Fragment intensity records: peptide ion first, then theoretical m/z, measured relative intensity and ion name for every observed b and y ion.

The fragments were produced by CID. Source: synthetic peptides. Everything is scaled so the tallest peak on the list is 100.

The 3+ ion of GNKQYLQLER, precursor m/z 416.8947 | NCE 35
172.07 4 b2
175.12 19 y1
209.13 3 y3^2
273.16 12 y4^2
296.15 2 b5^2
300.17 3 b3
304.16 17 y2
329.70 8 y5^2
352.69 53 b6^2
411.23 1 y6^2
428.23 3 b4
473.26 9 b8^2
475.26 4 y7^2
537.78 2 b9^2
539.31 27 y8^2
545.30 100 y4
591.29 10 b5
658.39 4 y5
704.37 10 b6
832.43 2 b7

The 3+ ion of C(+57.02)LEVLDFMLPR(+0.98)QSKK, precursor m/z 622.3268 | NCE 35
245.65 18 y4^2
274.12 10 b2
275.21 1 y2
372.72 7 y6^2
403.16 11 b3
429.26 2 y7^2
490.30 2 y4
502.23 4 b4
568.32 8 y9^2
615.32 3 b5
682.37 27 y11^2
730.34 1 b6
731.91 39 y12^2
744.44 11 y6
796.43 100 y13^2
852.97 3 y14^2
857.52 2 y7
859.93 2 b14^2
877.41 3 b7
1008.45 3 b8
1121.54 2 b9

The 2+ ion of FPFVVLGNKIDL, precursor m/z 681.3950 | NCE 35
245.13 5 b2
247.13 12 y2
360.21 1 y3
392.20 7 b3
488.31 5 y4
491.27 17 b4
501.79 2 b9^2
558.33 15 b10^2
559.33 4 y10^2
590.33 22 b5
602.35 8 y5
607.86 11 y11^2
615.85 100 b11^2
659.37 65 y6
703.42 28 b6
760.44 5 b7
772.46 28 y7
871.52 23 y8
874.48 3 b8
970.59 9 y9
1002.58 21 b9
1115.66 32 b10
1117.66 12 y10
1230.69 4 b11

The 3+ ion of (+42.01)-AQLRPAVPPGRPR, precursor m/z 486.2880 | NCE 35
175.12 1 y1
242.11 3 b2
243.15 3 y4^2
272.17 3 y2
291.68 13 y5^2
304.68 1 b5^2
340.20 100 b6^2
355.20 1 b3
389.73 2 b7^2
425.26 1 y8^2
438.26 1 b8^2
473.78 11 y9^2
511.30 6 b4
551.83 2 y10^2
582.35 48 y5
593.35 3 b11^2
608.35 5 b5
641.87 3 b12^2
672.40 6 y12^2
679.40 34 y6
778.47 53 y7

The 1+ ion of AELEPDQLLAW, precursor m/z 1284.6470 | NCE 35
630.36 2 y5
783.35 6 b7
842.44 35 y7
896.44 26 b8
971.48 4 y8
1009.52 46 b9
1080.56 100 b10
1084.57 7 y9

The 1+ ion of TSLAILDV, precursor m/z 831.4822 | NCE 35
302.17 3 b3
346.20 2 y3
373.21 18 b4
459.28 10 y4
486.29 60 b5
530.32 7 y5
599.38 72 b6
643.40 11 y6
714.40 100 b7

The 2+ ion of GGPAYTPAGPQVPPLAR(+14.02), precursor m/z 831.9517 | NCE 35
283.14 2 b4
373.26 1 y3
446.20 7 b5
470.31 1 y4
547.25 15 b6
558.83 12 y11^2
567.36 55 y5
609.35 14 y12^2
666.43 3 y6
690.89 2 y13^2
715.34 4 b8
772.36 6 b9
774.93 11 y15^2
891.54 16 y8
948.56 16 y9
997.47 2 b11
1019.60 4 y10
1096.54 30 b12
1116.65 100 y11
1217.70 23 y12
1380.76 3 y13
1403.73 1 b15
1474.77 3 b16

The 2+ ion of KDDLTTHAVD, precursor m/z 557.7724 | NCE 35
233.11 5 y2
244.13 4 b2
359.16 5 b3
406.20 20 b7^2
436.21 2 y8^2
441.21 5 y4
441.72 100 b8^2
472.24 5 b4
491.25 99 b9^2
493.72 3 y9^2
542.26 9 y5
643.30 6 y6
674.34 2 b6
756.39 7 y7
811.39 17 b7
871.42 7 y8
882.43 19 b8
981.50 4 b9
986.44 18 y9

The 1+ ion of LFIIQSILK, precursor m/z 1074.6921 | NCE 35
373.28 13 y3
374.24 83 b3
460.31 100 y4
487.33 83 b4
588.37 87 y5
615.39 43 b5
701.46 91 y6
702.42 100 b6
814.54 43 y7
815.50 87 b7
928.59 39 b8
961.61 9 y8

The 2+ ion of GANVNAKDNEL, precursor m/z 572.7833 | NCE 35
243.11 14 b3
261.14 3 y2
342.18 22 b4
375.19 1 y3
442.71 2 b9^2
456.22 8 b5
490.21 26 y4
507.24 100 b10^2
508.75 21 y9^2
527.26 12 b6
618.31 17 y5
655.35 4 b7
689.35 20 y6
770.38 3 b8
803.39 65 y7
884.42 8 b9
902.46 9 y8
1013.46 9 b10
1016.50 2 y9

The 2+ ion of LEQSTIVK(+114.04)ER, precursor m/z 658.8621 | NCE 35
243.13 11 b2
304.16 15 y2
371.19 22 b3
379.73 2 y5^2
430.25 2 y6^2
458.22 7 b4
507.28 1 b8^2
537.80 33 y8^2
546.30 67 y3
559.27 10 b5
602.32 17 y9^2
645.37 100 y4
672.36 10 b6
758.45 58 y5
771.42 11 b7
859.50 28 y6
946.53 51 y7
1013.56 10 b8
1074.59 15 y8
1142.61 8 b9

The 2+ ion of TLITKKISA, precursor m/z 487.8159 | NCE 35
177.09 7 y2
215.14 42 b2
290.17 2 y3
324.21 3 y6^2
328.22 6 b3
343.23 1 b6^2
380.75 100 y7^2
399.78 4 b7^2
418.27 10 y4
429.27 8 b4
437.29 17 y8^2
443.29 8 b8^2
546.36 17 y5
557.37 1 b5
647.41 62 y6
685.46 5 b6
760.49 68 y7
798.54 13 b7

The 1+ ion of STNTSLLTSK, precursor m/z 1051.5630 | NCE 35
303.13 2 b3
335.19 22 y3
404.18 14 b4
448.28 100 y4
491.21 8 b5
561.36 57 y5
604.29 25 b6
648.39 44 y6
717.38 41 b7
749.44 32 y7
818.43 39 b8
863.48 38 y8
905.46 24 b9
964.53 5 y9

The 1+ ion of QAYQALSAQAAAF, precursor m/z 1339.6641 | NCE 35
507.26 2 y5
562.26 3 b5
578.29 1 y6
675.35 7 b6
762.38 7 b7
778.41 3 y8
833.42 13 b8
849.45 5 y9
961.47 20 b9
977.51 4 y10
1032.51 33 b10
1103.55 68 b11
1140.57 5 y11
1174.59 100 b12